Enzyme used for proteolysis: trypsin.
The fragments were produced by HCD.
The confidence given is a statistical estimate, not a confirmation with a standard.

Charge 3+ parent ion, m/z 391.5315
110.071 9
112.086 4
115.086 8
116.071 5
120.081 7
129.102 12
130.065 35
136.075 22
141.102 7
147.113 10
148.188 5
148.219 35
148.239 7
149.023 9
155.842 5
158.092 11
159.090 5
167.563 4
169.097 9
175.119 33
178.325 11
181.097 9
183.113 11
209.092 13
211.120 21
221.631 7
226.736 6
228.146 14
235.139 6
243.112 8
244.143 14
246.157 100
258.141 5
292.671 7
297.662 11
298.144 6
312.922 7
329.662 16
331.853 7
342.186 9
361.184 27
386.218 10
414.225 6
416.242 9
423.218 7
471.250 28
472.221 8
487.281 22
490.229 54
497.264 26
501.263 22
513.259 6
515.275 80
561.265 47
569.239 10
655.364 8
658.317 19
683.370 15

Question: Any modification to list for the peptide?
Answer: No.

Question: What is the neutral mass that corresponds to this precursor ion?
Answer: 1171.573 Da, obtained as 3 × (m/z − 1.00728).

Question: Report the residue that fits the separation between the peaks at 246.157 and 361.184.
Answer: Spacing 115.027 -> aspartate (D), residue mass 115.027.

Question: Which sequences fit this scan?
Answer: ARWTPAEDAR
Assignment confidence: 0.99
Alternative assignments: none found

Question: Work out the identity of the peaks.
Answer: y1 +R (175.119) | y2 +A (246.157) | y3 +D (361.184) | y3++ (181.097) | y4 +E (490.229) | y5 +A (561.265) | y6 +P (658.317) | y6++ (329.662) | b2 +AR (228.146) | b3 +W (414.225) | b4 +T (515.275) | b4++ (258.141) | b6 +PA (683.370) | b6++ (342.186) | y1-NH3 (158.092) | y4-H2O (472.221) | b2-NH3 (211.120) | b4-H2O (497.264) | b5-H2O++ (297.662) | a4 (487.281) | int PA-CO (141.102) | int PA (169.097) | R-NH3 immonium (112.086) | W immonium (159.090)

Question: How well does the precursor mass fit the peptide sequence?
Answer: The calculated m/z comes out at 391.5317, for an error of -0.6 ppm.